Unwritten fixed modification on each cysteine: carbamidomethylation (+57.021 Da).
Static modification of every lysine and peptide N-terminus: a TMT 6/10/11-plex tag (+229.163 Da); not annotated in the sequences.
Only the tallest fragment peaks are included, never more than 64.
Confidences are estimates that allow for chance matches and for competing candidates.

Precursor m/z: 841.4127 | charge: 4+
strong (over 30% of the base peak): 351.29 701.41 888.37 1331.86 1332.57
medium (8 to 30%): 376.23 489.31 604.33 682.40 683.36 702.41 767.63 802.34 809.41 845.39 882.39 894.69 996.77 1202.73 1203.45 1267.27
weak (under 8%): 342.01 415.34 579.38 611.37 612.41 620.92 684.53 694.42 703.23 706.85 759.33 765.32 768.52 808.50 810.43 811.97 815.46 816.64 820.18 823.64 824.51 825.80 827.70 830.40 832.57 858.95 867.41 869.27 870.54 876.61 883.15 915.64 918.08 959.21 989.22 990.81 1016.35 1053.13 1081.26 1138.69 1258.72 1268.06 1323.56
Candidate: GQPVAPYNTTQFLM[Oxidation]DDHDQEEPDLK (99%)
Modifications: oxidation on M14
Monoisotopic mass: 3361.6178 Da
Intensity explained: 60%
Backbone bonds with an ion: 12 of 24
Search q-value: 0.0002
From protein: Protein HEXIM1 (HEXIM1, O94992)
Protein positions: 197-221
Observed mass: 3361.622 Da
Residues the ladder does not order: G1-Q2, P3-V4, P6-T10, Q11-F12, M14-D18, Q19-E20
Labelled peaks: 351.29 is y4^2, 376.23 is y1, 415.34 is b2, 489.31 is y2, 604.33 is y3, 611.37 is b4, 682.40 is b5, 701.41 is y4, 702.41 is y4 13C, 767.63 is b12^2, 830.40 is y5, 858.95 is y12^2, 894.69 is y20^3, 915.64 is y13^2, 1053.13 is y15^2, 1138.69 is b18^2, 1202.73 is b19^2 or y8, 1258.72 is b10, 1267.27 is b20^2, 1331.86 is b21^2, 1332.57 is y20-H2O^2 or y20-NH3^2

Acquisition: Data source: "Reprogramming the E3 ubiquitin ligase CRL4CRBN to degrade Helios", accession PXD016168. Origin (species): Homo sapiens. Experimental condition: run type: fraction series; strain: Jurkat; material: cells; health: T-cell acute lymphoblastic leukemia cell line; time: 4 hours; tmt channels: vehicle (DMSO) x3, ALV1 1 µM, ALV2 1 µM; fraction: 5. Protease: trypsin. Acquired on Orbitrap Fusion Lumos with CID. Low-resolution MS/MS; allow 0.5 m/z on fragment masses.